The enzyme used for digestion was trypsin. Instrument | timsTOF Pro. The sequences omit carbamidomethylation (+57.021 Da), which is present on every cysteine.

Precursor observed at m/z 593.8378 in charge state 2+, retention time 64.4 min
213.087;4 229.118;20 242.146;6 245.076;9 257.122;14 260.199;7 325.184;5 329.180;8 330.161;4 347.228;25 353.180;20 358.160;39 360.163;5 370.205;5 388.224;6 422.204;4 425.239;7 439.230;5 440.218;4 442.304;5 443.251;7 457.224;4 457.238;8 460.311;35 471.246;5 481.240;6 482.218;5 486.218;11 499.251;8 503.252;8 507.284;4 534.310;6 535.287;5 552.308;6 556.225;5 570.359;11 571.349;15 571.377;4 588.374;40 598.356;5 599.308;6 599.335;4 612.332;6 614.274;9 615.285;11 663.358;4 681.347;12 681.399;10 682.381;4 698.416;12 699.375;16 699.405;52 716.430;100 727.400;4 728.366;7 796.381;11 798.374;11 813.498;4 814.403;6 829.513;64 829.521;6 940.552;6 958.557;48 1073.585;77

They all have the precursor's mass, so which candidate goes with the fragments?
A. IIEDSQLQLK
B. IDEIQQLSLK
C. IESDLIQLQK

Choose B, IDEIQQLSLK. How many b and y ions does each candidate match? 4 for A, 12 for B and 2 for C.

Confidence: 0.99
Explained peaks:
716.430: y6
1073.585: y9
829.513: y7
699.405: y6-NH3
958.557: y8
588.374: y5
358.160: b3
460.311: y4
347.228: y3
229.118: b2
571.349: y5-NH3
698.416: y6-H2O
486.218: internal DEIQ
570.359: y5-H2O
245.076: internal DE
329.180: internal QLS
457.238: internal QQLS
499.251: internal EIQQ
443.251: a4
260.199: y2
940.552: y8-H2O
599.308: b5
442.304: y4-H2O
471.246: b4
330.161: a3